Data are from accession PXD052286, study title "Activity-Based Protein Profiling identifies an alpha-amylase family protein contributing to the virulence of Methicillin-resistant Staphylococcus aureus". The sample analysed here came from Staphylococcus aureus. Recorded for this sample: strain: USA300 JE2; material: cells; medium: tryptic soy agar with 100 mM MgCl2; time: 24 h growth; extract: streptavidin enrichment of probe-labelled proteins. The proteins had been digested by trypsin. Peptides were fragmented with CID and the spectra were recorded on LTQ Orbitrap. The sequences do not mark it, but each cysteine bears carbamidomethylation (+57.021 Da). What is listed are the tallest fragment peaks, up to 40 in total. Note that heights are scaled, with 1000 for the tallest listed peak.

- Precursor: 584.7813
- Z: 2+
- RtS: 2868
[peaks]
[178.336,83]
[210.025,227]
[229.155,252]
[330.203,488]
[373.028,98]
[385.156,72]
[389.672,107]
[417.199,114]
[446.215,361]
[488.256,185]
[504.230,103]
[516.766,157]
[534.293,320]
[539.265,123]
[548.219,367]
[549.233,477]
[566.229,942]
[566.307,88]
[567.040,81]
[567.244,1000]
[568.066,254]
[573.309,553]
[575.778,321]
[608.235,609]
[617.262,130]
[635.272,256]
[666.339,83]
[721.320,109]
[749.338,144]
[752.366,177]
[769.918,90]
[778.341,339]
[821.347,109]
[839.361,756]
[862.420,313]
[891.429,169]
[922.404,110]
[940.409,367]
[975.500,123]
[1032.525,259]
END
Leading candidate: SIDTSMGFTPL
Confidence in the match: 99%
Could also be: -
Modified residues: none | Mass error: -0.1 ppm | Share of listed intensity explained: 32% | Bond coverage: 5 of 10 | Measured neutral mass: 1167.548 Da | Specificity: one end was not made by the enzyme | Order taken from the database: S1-T4, G7-F8, P10-L11
Explained peaks:
229.155  y2
330.203  y3
417.199  b4
504.230  b5
534.293  y5
575.778  prec-H2O^2
617.262  b6-H2O
635.272  b6
752.366  y7
821.347  b8-H2O
839.361  b8
922.404  b9-H2O
940.409  b9